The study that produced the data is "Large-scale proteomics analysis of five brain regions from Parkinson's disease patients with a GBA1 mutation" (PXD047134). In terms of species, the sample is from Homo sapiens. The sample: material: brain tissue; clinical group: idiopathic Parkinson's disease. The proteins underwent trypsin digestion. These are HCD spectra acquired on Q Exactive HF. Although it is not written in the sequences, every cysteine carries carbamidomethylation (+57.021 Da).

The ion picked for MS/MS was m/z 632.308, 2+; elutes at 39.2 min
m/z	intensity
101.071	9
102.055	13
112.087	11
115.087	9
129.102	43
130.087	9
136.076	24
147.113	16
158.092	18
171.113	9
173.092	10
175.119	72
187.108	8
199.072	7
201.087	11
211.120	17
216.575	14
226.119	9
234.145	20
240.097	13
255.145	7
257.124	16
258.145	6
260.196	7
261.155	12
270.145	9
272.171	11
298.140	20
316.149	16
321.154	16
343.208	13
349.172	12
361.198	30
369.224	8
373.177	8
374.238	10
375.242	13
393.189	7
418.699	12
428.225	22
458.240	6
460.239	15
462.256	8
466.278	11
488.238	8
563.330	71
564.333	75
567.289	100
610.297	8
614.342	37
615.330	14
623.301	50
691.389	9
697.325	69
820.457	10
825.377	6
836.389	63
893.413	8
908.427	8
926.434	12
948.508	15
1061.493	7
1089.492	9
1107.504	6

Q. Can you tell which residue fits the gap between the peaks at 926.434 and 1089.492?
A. A gap of 163.058 fits tyrosine (Y), residue mass 163.063.

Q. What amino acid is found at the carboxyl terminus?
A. That is arginine (R).

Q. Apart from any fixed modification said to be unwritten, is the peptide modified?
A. No modification to report.

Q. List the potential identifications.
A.
- EAARPGDAGTYR	0.99

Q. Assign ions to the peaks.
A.
  175.119 y1
  567.289 y5
  836.389 y8
  418.699 y8^2
  201.087 b2
  428.225 b4
  697.325 b7
  825.377 b9
  926.434 b10
  1089.492 b11
  158.092 y1-NH3
  321.154 y2-NH3
  488.238 y9-NH3^2
  908.427 b10-H2O
  102.055 a1
  173.092 a2
  623.301 parent-H2O^2
  112.087 imm(R-NH3)
  136.076 imm(Y)